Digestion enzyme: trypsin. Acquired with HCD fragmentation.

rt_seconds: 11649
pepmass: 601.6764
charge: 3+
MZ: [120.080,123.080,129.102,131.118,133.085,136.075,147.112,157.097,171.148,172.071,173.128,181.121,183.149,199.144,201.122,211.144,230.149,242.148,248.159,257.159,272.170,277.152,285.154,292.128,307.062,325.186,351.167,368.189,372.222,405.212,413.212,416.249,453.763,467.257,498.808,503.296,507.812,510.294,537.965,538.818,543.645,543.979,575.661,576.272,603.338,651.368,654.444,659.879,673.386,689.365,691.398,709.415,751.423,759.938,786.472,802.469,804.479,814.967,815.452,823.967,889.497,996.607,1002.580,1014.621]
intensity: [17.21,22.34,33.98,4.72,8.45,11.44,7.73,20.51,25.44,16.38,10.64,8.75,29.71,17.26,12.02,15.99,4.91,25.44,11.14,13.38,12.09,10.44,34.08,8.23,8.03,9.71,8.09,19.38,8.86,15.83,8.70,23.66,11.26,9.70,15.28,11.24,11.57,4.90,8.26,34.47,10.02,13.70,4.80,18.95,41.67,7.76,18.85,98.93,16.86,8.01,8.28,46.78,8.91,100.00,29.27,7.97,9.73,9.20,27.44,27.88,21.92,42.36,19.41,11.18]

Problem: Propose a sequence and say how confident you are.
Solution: (carb)-LQTVLEAVHDLLRPR (0.99)

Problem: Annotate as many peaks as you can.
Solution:
a1: 129.102
b1: 157.097
int(TV-CO): 173.128
int(TV): 201.122
a2: 257.159
y2: 272.170
b2: 285.154
b3-H2O: 368.189
y7++: 453.763
b4-H2O: 467.257
y8++: 503.296
y9++: 538.818
y10++: 603.338
y11-NH3++: 651.368
y5: 654.444
y11++: 659.879
y12++: 709.415
y13-NH3++: 751.423
y13++: 759.938
y14-NH3++: 815.452
y14++: 823.967
y7-NH3: 889.497

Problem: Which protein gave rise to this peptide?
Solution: Beta-parvin (PARVB, Q9HBI1), residues 149 to 163.

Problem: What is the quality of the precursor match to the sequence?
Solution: Theoretical m/z = 601.6794, thus error = -4.9 ppm.

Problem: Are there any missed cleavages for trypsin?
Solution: No site was missed.

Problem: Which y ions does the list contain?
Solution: y2, y5, y7, y8, y9, y10, y11, y12, y13 and y14.